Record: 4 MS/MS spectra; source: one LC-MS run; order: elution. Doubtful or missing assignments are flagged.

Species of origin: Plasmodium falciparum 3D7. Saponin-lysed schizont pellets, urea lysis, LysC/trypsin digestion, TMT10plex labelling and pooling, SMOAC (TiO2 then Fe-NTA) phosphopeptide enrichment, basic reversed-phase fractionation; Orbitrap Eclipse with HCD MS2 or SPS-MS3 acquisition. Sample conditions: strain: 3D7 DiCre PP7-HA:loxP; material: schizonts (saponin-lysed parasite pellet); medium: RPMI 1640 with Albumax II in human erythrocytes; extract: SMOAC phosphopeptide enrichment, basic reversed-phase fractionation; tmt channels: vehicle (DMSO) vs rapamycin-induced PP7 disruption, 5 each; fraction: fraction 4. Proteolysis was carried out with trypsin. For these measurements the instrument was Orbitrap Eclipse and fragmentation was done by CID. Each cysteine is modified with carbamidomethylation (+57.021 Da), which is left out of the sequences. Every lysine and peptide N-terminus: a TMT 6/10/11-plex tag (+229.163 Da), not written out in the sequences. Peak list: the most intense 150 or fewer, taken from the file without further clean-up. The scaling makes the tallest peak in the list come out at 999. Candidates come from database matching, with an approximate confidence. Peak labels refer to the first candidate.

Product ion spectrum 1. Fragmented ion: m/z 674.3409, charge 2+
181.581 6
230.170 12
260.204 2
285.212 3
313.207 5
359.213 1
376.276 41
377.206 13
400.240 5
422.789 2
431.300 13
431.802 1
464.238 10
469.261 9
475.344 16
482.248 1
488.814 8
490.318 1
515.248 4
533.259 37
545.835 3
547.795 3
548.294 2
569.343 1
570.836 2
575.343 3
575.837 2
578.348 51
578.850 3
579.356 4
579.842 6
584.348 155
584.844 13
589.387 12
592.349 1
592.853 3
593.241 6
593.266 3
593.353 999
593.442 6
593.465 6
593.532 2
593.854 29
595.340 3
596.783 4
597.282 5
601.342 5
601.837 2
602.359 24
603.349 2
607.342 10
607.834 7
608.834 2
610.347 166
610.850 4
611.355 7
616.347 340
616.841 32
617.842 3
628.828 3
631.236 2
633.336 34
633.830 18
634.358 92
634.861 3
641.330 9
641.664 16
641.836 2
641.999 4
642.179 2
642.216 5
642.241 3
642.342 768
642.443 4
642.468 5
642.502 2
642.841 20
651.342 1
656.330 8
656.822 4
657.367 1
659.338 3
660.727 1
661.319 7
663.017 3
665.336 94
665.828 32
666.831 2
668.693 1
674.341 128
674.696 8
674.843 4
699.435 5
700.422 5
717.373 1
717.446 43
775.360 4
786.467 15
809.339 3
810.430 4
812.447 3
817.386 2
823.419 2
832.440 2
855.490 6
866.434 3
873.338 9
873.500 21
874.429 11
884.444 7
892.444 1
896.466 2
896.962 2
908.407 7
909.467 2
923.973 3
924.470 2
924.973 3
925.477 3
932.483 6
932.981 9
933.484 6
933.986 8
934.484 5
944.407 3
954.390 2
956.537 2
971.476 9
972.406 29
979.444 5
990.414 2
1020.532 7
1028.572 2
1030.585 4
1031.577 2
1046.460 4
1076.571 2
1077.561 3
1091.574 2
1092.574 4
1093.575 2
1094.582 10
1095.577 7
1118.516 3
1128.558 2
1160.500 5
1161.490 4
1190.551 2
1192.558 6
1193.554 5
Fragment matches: 376.276 = y1; 475.344 = y2; 589.387 = y3; 717.446 = y4; 884.444 = y5; 971.476 = y6; 377.206 = b1; 464.238 = b2; 631.236 = b3; 873.338 = b5; 972.406 = b6; 699.435 = y4-H2O; 700.422 = y4-NH3; 786.467 = y5-H3PO4; 866.434 = y5-H2O; 873.500 = y6-H3PO4; 400.240 = b2-CH4SO; 533.259 = b3-H3PO4; 661.319 = b4-H3PO4; 775.360 = b5-H3PO4; 809.339 = b5-CH4SO; 874.429 = b6-H3PO4; 908.407 = b6-CH4SO; 954.390 = b6-H2O; 944.407 = a6; 642.342 = parent-CH4SO++; 665.336 = parent-H2O++; 665.828 = parent-NH3++; 674.341 = parent++; 230.170 = whole tag; 674.843 = parent++ isotope
Potential peptides:
- M[Oxidation]SS[Phospho]QNVK, possible
- M[Oxidation]S[Phospho]SQNVK, unlikely
Organism: Plasmodium falciparum

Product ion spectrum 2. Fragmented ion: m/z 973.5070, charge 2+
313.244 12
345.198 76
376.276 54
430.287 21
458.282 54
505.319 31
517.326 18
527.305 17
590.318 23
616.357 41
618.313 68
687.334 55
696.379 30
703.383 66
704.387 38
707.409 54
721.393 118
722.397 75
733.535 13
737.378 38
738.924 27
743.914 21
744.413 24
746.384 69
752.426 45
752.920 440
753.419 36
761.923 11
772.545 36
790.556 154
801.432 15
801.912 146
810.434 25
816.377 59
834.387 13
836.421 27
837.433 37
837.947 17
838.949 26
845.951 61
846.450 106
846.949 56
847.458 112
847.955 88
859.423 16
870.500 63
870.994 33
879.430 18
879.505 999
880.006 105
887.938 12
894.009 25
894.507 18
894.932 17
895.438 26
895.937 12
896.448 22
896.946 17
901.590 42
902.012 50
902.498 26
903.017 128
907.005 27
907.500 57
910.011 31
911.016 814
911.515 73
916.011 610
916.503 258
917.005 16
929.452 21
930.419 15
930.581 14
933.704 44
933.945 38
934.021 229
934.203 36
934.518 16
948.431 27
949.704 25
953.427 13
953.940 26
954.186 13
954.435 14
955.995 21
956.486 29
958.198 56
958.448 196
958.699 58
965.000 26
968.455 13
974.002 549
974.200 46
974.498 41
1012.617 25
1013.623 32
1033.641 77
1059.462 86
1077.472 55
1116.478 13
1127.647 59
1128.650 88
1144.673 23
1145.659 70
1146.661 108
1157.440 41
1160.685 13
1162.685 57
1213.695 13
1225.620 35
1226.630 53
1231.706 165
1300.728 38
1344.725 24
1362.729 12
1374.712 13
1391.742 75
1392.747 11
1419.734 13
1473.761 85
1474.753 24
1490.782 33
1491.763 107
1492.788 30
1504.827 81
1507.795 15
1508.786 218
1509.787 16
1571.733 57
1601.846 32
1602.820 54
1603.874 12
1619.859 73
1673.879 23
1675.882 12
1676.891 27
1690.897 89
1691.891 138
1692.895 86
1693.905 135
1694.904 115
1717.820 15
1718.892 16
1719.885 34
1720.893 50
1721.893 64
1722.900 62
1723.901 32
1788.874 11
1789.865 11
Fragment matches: 376.276 = y1; 505.319 = y2; 721.393 = y4; 836.421 = y5; 345.198 = b1; 458.282 = b2; 1225.620 = b6; 616.357 = y3-H2O; 703.383 = y4-H2O; 752.426 = y9-H3PO4++; 1012.617 = b5-H3PO4; 1127.647 = b6-H3PO4; 430.287 = a2; 965.000 = parent-NH3++; 704.387 = y4-H2O isotope; 722.397 = y4 isotope; 1013.623 = b5-H3PO4 isotope
Potential peptides:
- DINKT[Phospho]DSEEK, probable
Mass error: -1.0 ppm
Bond coverage: 6 of 9

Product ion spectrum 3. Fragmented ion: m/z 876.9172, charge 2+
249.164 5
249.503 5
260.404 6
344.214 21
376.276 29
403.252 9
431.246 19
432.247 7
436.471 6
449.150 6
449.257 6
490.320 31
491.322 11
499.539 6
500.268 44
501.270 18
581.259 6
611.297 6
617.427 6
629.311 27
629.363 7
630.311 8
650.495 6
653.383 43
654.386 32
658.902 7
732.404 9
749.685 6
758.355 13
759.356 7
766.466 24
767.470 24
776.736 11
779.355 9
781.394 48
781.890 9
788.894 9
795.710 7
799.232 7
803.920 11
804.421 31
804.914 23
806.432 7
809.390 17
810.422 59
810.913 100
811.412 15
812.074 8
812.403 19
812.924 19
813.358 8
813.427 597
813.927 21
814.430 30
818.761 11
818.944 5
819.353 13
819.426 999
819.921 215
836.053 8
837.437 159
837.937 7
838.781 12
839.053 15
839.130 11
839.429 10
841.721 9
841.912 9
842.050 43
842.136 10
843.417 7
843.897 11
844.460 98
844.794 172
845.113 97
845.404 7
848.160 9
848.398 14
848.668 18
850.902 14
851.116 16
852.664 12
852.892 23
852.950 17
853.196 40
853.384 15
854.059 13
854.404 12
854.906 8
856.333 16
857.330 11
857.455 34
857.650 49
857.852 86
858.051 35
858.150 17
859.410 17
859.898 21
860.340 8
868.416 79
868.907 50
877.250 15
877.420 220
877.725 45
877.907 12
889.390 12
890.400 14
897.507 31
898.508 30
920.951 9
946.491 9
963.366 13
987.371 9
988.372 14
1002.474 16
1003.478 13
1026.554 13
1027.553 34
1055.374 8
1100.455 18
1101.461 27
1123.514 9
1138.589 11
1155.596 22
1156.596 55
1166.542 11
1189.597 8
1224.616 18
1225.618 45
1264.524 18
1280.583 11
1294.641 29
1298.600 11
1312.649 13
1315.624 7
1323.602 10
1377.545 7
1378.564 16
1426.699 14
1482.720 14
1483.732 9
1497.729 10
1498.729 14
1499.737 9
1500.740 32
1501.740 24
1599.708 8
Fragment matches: 376.276 = y1; 490.320 = y2; 653.383 = y3; 766.466 = y4; 897.507 = y5; 449.257 = y5++; 1026.554 = y6; 1155.596 = y7; 344.214 = b1; 431.246 = b2; 856.333 = b5; 987.371 = b6; 1100.455 = b7; 1224.616 = y8-H3PO4; 500.268 = b3-H3PO4; 629.311 = b4-H3PO4; 758.355 = b5-H3PO4; 889.390 = b6-H3PO4; 1002.474 = b7-H3PO4; 403.252 = a2; 432.247 = b2 isotope; 491.322 = y2 isotope; 501.270 = b3-H3PO4 isotope; 630.311 = b4-H3PO4 isotope; 654.386 = y3 isotope; 759.356 = b5-H3PO4 isotope; 857.330 = b5 isotope; 898.508 = y5 isotope; 1003.478 = b7-H3PO4 isotope
Potential peptides:
- NSS[Phospho]EEMLYNK, probable
Mass error: -0.5 ppm
Bond coverage: 9 of 9
Organism: Plasmodium falciparum

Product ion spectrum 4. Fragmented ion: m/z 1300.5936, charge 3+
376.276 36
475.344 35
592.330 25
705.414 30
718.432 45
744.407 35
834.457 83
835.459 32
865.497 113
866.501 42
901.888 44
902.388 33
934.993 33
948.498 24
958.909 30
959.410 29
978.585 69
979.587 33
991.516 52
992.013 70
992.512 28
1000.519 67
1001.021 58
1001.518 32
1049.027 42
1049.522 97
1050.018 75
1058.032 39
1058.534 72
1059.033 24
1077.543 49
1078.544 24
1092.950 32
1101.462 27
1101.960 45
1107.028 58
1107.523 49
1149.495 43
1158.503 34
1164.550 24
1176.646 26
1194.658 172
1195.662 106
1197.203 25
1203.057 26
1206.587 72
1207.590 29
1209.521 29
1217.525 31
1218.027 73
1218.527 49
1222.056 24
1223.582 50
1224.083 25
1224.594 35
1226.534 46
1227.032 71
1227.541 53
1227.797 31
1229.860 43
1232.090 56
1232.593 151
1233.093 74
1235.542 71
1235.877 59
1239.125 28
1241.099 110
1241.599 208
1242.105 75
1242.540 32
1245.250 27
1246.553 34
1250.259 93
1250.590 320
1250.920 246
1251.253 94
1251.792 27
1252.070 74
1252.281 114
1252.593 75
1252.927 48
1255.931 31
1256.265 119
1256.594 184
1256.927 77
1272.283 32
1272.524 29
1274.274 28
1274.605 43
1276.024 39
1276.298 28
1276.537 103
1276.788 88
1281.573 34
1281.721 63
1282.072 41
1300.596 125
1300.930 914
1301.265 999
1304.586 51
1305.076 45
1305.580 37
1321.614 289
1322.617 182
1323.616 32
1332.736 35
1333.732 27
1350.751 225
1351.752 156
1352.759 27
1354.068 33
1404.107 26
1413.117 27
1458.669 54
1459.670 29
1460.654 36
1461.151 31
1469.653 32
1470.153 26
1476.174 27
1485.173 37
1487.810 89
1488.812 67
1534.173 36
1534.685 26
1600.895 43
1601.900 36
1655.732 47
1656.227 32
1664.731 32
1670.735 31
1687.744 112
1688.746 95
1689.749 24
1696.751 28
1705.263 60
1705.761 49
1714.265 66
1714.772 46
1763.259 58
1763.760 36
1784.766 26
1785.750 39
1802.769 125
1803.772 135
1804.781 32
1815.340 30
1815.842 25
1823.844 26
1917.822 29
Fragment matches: 376.276 = y1; 475.344 = y2; 718.432 = y4; 865.497 = y5; 978.585 = y6; 1194.658 = y8; 1350.751 = y10; 1487.810 = y11; 744.407 = y11++; 1600.895 = y12; 1107.028 = y17++; 592.330 = b3; 705.414 = b4; 834.457 = b5; 948.498 = b6; 1077.543 = b7; 1206.587 = b8; 1321.614 = b9; 1458.669 = b10; 1687.744 = b12; 1802.769 = b13; 901.888 = b13++; 958.909 = b14++; 1176.646 = y8-H2O; 1332.736 = y10-H2O; 1000.519 = y16-H3PO4++; 1058.032 = y17-H3PO4++; 1241.099 = y20-H3PO4++; 1281.573 = y20-NH3++; 1304.586 = b9-NH3; 1784.766 = b13-H2O; 1785.750 = b13-NH3; 1101.462 = b17-H3PO4++; 1226.534 = b19-H3PO4++; 1300.596 = parent+++; 835.459 = b5 isotope; 866.501 = y5 isotope; 902.388 = b13++ isotope; 959.410 = b14++ isotope; 979.587 = y6 isotope; 1001.021 = y16-H3PO4++ isotope; 1001.518 = y16-H3PO4++ 2nd isotope; 1058.534 = y17-H3PO4++ isotope; 1059.033 = y17-H3PO4++ 2nd isotope; 1078.544 = b7 isotope; 1101.960 = b17-H3PO4++ isotope; 1107.523 = y17++ isotope; 1195.662 = y8 isotope; 1207.590 = b8 isotope; 1227.032 = b19-H3PO4++ isotope; 1227.541 = b19-H3PO4++ 2nd isotope; 1241.599 = y20-H3PO4++ isotope; 1242.105 = y20-H3PO4++ 2nd isotope; 1282.072 = y20-NH3++ isotope; 1305.580 = b9-NH3 isotope; 1322.617 = b9 isotope; 1323.616 = b9 2nd isotope; 1333.732 = y10-H2O isotope; 1351.752 = y10 isotope; 1352.759 = y10 2nd isotope; 1459.670 = b10 isotope; 1488.812 = y11 isotope; 1601.900 = y12 isotope; 1688.746 = b12 isotope; 1689.749 = b12 2nd isotope; 1803.772 = b13 isotope; 1804.781 = b13 2nd isotope
Potential peptides:
- NTFLENEEDHNDDNSS[Phospho]ELHGVSEIFNEVK, likely
- NTFLENEEDHNDDNS[Phospho]SELHGVSEIFNEVK, unlikely
Organism: Plasmodium falciparum